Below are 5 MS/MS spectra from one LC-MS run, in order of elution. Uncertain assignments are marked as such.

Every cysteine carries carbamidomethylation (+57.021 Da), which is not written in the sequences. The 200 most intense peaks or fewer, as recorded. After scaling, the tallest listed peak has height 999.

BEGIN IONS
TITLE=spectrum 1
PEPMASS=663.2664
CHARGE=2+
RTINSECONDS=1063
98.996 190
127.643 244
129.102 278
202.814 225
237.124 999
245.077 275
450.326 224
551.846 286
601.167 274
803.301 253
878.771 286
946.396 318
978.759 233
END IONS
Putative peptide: TYDEMHCNQK (60%)
Fragment assignments:
y7: 946.396
y1-H2O: 129.102
a2: 237.124

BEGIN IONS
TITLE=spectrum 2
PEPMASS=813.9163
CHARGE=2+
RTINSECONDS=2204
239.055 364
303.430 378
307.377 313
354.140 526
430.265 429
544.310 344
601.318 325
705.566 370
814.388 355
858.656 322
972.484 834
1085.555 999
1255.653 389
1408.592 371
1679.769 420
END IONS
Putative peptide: ENQAVIYHQNPSVK (90%)
Elemental formula: C71H111N21O23; Precursor error: +1.2 ppm; Bond coverage: 4 of 13
Fragment assignments:
y4: 430.265
y5: 544.310
y8: 972.484
y9: 1085.555
b3-H2O: 354.140

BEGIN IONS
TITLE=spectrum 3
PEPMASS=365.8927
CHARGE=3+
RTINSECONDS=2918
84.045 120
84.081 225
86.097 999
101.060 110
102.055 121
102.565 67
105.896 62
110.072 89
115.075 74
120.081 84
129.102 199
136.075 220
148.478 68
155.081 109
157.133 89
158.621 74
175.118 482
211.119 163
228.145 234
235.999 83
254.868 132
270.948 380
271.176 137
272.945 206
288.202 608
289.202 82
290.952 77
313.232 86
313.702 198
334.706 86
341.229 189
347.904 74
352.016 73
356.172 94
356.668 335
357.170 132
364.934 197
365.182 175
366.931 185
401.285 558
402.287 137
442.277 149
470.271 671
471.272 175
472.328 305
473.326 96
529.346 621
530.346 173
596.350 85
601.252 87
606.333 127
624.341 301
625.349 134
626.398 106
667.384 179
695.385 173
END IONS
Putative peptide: ARIEPGAIIR (99%)
Elemental formula: C48H86N16O13; Precursor error: +0.2 ppm; Bond coverage: 8 of 9
Fragment assignments:
y1: 175.118
y2: 288.202
y3: 401.285
y4: 472.328
y5: 529.346
y6: 626.398
y6²⁺: 313.702
b2: 228.145
b3: 341.229
b4: 470.271
b6: 624.341
b7: 695.385
y2-NH3: 271.176
b2-NH3: 211.119
b6-H2O: 606.333
a3: 313.232
a4: 442.277
a6: 596.350
a7: 667.384
internal PG: 155.081
Imm-E-H2O: 84.045
Imm-L/I: 86.097
Imm-E: 102.055
y2 isotope: 289.202
y3 isotope: 402.287
b4 isotope: 471.272
y5 isotope: 530.346
b6 isotope: 625.349

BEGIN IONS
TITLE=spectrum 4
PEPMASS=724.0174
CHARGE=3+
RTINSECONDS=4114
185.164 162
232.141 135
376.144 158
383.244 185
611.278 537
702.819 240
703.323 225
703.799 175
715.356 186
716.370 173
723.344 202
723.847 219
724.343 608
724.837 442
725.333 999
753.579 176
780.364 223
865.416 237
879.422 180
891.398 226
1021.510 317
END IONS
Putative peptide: GKAQPDYMLGTEVSM(+15.99)YHVK (60%)
Fragment assignments:
y3: 383.244
y6: 780.364
y7: 879.422
b8: 891.398
y6-CH4SO: 716.370

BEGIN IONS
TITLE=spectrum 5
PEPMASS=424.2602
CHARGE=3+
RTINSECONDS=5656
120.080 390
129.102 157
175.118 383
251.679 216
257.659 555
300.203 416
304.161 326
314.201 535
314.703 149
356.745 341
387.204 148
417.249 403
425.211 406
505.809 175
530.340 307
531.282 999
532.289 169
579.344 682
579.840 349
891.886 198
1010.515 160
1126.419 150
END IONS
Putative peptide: LFRLPINIER (99%)
Elemental formula: C59H99N17O14; Precursor error: +2.4 ppm; Bond coverage: 8 of 9
Fragment assignments:
y1: 175.118
y2: 304.161
y3: 417.249
y4: 531.282
y8²⁺: 505.809
y9²⁺: 579.344
b4: 530.340
b5²⁺: 314.201
Imm-F: 120.080
b5²⁺ isotope: 314.703
y4 isotope: 532.289
y9²⁺ isotope: 579.840

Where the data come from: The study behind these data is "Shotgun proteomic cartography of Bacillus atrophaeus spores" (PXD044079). In terms of species, the sample is from Bacillus atrophaeus ATCC 9372. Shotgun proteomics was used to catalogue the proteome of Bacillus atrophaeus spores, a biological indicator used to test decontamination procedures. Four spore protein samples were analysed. The sample: strain: ATCC 9372; material: spores; extract: SDS-PAGE single band, trypsin digest. The digesting enzyme was trypsin. Tandem mass spectra were obtained on Q Exactive HF.